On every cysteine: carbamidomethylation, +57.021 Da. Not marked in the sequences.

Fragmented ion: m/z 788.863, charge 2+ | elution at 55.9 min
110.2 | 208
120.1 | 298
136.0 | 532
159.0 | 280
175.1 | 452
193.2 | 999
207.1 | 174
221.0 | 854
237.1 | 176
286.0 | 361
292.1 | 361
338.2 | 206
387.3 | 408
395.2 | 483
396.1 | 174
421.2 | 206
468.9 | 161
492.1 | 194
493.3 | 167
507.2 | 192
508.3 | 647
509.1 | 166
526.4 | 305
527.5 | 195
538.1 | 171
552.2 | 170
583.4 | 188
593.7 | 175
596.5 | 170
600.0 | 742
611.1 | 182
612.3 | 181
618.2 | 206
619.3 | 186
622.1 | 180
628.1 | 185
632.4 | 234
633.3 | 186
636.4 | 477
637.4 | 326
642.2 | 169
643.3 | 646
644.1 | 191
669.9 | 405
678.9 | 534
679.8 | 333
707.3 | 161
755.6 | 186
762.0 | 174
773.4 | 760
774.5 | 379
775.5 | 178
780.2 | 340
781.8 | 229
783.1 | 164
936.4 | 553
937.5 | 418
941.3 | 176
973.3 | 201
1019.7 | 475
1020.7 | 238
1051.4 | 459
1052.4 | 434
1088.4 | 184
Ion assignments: 120.1: immonium F, 136.0: immonium Y, 175.1: y1+, 193.2: a2+, 221.0: b2+, 292.1: b3+, 338.2: y2+, 387.3: y6++, 395.2: y3+, 396.1: y3+ iso1, 468.9: y7++, 508.3: y4+, 509.1: y4+ iso1, 526.4: y8++ or b5+, 600.0: y9++, 636.4: y5+, 643.3: y10++, 678.9: y11++, 773.4: y6+, 774.5: y6+ iso1, 780.2: p-H2O++, 936.4: y7+, 937.5: y7+ iso1, 941.3: b8+, 1051.4: y8+
Call: GYASFDYHQIGYR
Confidence: near certain, 99%
Runners-up: none in contention
Mods: none
Elemental formula: C73H97N19O21
Monoisotopic mass: 1575.7106 Da
Intensity explained: 57%
Bonds covered: 11 of 12
Protein match: Elongation factor 4 (lepA, A0A7Y7QSE3)
Position in protein: 469-481
Precursor neutral mass: 1575.711 Da

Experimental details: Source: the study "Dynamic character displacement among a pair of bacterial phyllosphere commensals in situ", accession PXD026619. The study covers Rhizobium sp. Leaf68 and Sphingomonas sp. Leaf257. The digesting enzyme was trypsin. MS/MS on Orbitrap Fusion, fragmentation by HCD. The fragment scans are low resolution (about ±0.5 m/z).